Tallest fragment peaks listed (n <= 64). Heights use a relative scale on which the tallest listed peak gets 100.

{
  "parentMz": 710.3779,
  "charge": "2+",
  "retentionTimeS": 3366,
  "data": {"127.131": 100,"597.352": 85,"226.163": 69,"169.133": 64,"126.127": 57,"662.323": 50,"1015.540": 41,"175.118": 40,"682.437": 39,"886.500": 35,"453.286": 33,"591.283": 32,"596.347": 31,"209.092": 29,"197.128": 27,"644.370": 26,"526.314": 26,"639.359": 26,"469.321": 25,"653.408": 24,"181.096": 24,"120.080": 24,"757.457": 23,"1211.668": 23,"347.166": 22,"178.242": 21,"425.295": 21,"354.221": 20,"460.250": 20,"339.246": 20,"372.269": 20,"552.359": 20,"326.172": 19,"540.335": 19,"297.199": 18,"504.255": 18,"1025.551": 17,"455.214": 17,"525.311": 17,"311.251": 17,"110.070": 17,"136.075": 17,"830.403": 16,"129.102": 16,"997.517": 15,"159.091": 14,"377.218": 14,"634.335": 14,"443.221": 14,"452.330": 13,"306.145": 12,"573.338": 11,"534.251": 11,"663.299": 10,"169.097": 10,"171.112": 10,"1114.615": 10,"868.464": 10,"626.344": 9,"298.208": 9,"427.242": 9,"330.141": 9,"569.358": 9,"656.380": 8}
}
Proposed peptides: {"(pyro)-QPPVEELALLGDR": "99%"}
Calculated monoisotopic mass: 1418.7405 Da
From protein: Ribosome maturation factor RimP (rimP, A0AA45R2R6)
Organism: Actinosynnema pretiosum
Residues whose order the peaks leave open: Q1-P2, G11-D12
Fragment assignments: y1 175.118 | a2 181.096 | b2 209.092 | b3 306.145 | PVE internal 326.172 | y3-17 330.141 | y3 347.166 | y4-17 443.221 | PVEE internal 455.214 | y4 460.250 | b5 534.251 | y5 573.338 | y6 644.370 | b6 663.299 | y7 757.457 | b8-17 830.403 | y8 886.500 | y9-18 997.517 | y9 1015.540 | y10 1114.615 | y11 1211.668

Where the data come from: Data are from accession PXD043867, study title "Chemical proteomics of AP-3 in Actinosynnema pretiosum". Sample origin: Actinosynnema pretiosum. The study asks which proteins of the ansamitocin P-3 (AP-3) producer Actinosynnema pretiosum bind its own product. Cell lysates were photo-crosslinked with an AP-3-derived diazirine-alkyne probe (QG-YNE) or a control probe lacking AP-3 (dead-YNE), enriched on streptavidin, and compared by TMT 2-plex in three assays with different UV exposure times. Sample conditions: strain: ATCC 31280; material: mycelium cell lysate; genotype: wild type; extract: photoaffinity probe pull-down, streptavidin enrichment; tmt mix: dead-YNE control probe (126) and QG-YNE AP-3 probe (127). Proteins were digested with trypsin. MS/MS on Orbitrap Fusion Lumos, fragmentation by HCD.